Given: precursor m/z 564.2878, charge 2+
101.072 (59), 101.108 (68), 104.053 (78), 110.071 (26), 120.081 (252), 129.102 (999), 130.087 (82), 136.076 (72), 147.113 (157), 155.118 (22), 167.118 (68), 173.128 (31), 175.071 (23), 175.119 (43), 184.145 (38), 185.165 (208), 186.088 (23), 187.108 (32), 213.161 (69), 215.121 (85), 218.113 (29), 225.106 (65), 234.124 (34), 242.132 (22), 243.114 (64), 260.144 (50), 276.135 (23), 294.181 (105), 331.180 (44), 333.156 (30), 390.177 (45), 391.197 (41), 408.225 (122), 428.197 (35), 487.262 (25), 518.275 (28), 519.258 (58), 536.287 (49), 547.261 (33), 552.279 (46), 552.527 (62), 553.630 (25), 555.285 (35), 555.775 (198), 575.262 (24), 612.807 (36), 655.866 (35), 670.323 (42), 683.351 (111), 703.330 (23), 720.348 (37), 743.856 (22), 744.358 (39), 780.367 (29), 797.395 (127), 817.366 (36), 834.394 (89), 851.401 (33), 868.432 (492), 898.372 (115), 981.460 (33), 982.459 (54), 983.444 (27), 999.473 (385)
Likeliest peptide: KMANFQNFK
ID confidence: 0.99
Mods: none
Formula: C51H78N14O13S
Monoisotopic mass: 1126.5593 Da
Error: +1.5 ppm
Bonds covered: 8 of 8
Organism: Homo sapiens
Stretches of unproven order: none
Peaks accounted for:
  147.113 y1
  294.181 y2
  408.225 y3
  536.287 y4
  683.351 y5
  797.395 y6
  868.432 y7
  999.473 y8
  260.144 b2
  331.180 b3
  720.348 b6
  834.394 b7
  981.460 b8
  129.102 y1-H2O
  130.087 y1-NH3
  391.197 y3-NH3
  518.275 y4-H2O
  519.258 y4-NH3
  780.367 y6-NH3
  851.401 y7-NH3
  242.132 b2-H2O
  243.114 b2-NH3
  428.197 b4-NH3
  575.262 b5-NH3
  703.330 b6-NH3
  817.366 b7-NH3
  101.108 a1
  555.285 p-H2O 2+
  555.775 p-NH3 2+
  186.088 AN internal
  276.135 FQ internal
  333.156 ANF internal
  390.177 NFQ internal
  101.072 imm Q
  104.053 imm M
  120.081 imm F

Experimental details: Organism of origin: Homo sapiens. Digestion was done with trypsin. The spectra were recorded with HCD fragmentation.